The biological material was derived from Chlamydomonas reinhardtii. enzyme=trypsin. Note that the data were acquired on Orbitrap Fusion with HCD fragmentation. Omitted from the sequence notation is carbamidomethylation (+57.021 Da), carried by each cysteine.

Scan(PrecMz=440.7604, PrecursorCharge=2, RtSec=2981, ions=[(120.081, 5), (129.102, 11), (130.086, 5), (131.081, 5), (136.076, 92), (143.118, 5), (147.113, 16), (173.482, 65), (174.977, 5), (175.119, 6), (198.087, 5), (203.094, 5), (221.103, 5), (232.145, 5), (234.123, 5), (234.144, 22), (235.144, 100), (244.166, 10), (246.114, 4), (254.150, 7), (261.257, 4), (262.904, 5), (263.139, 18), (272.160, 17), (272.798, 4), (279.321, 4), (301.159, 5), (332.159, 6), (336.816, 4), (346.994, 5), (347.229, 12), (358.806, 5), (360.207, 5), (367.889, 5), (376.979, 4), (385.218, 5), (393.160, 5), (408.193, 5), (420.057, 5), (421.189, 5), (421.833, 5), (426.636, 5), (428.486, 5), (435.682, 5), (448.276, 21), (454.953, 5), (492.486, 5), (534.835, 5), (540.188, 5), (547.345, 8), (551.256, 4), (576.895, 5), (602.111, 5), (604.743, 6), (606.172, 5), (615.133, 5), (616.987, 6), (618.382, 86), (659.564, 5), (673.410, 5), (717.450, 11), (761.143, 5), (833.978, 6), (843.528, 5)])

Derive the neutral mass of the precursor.
The value is 879.506 Da, the product of (m/z − 1.00728) and 2.

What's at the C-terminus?
Lysine, K.

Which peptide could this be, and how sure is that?
YVAVTLSK
Probability: 99%
Other candidates: -

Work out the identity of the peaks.
147.11 (y1) | 234.14 (y2) | 347.23 (y3) | 448.28 (y4) | 547.35 (y5) | 618.38 (y6) | 717.45 (y7) | 263.14 (b2) | 129.10 (y1-H2O) | 130.09 (y1-NH3) | 235.14 (a2) | 254.15 (internal AVT-H2O) | 272.16 (internal AVT) | 136.08 (Y immonium)

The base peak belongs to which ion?
The signal at m/z 235.144 is annotated a2: the first 2 residues (YV), charge 1+, minus CO.

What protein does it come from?
peptidylprolyl isomerase (CHLRE_10g417500v5, A0A2K3D8X0), residues 103 to 110.

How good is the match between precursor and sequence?
We calculate m/z 440.7606, so the error is -0.4 ppm.